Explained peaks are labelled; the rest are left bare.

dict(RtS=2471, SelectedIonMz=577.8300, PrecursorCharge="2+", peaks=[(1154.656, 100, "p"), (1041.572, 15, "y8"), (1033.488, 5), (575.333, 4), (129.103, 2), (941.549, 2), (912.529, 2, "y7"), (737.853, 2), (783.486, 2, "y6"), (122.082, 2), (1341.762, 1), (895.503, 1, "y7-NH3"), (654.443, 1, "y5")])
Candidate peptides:
1. IEEERPIRL (highly likely, 90%)
Share of listed intensity explained: 87%
Backbone bonds with an ion: 4 of 8
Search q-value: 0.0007
Organism: Homo sapiens
Neutral mass: 1153.645 Da

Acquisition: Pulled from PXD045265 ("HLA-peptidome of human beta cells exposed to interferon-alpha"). The sample comes from Homo sapiens. No protease step here; the peptides were measured undigested. The instrument in this experiment was Q Exactive HF.